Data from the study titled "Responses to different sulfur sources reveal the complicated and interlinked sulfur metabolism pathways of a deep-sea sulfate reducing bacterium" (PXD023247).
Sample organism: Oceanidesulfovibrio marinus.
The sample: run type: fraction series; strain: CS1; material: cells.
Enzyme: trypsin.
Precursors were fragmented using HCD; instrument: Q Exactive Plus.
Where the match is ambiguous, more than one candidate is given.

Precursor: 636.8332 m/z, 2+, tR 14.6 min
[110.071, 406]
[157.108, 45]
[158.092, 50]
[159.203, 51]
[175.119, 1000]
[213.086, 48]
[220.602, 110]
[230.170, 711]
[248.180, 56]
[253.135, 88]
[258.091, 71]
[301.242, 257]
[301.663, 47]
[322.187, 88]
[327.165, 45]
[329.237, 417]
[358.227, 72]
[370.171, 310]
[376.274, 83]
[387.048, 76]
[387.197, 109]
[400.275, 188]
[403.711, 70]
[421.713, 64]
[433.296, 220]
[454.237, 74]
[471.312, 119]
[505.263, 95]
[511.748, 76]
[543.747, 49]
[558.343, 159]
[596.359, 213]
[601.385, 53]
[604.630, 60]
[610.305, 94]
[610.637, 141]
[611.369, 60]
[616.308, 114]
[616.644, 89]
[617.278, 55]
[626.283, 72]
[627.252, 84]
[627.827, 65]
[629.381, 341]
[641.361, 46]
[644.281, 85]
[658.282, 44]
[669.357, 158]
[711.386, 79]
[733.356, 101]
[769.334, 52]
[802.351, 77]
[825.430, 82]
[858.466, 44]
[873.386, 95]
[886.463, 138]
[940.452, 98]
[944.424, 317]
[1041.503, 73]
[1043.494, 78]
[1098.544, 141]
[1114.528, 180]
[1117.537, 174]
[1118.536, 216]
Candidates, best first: {"[TMT6plex]-VAASAPC[Carbamidomethyl]PDR": "99%"}
Precursor error: +1.8 ppm
Bond coverage: 7 of 9
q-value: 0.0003
Observed mass: 1271.652 Da
Order not shown by the fragments: P6-C7, P8-D9
What each peak is: 157.108 y1-18, 158.092 y1-17, 175.119 y1, 213.086 int PD, 230.170 whole tag, 258.091 int PC[Carbamidomethyl], 301.242 a1, 327.165 int ASAP, 329.237 b1, 370.171 y3-17, 387.197 y3, 400.275 b2, 471.312 b3, 558.343 b4, 601.385 a5, 611.369 b5-18, 627.252 y5-17, 627.827 p-18^2, 629.381 b5, 644.281 y5, 802.351 y7, 858.466 a7, 873.386 y8, 886.463 b7, 944.424 y9, 1098.544 b9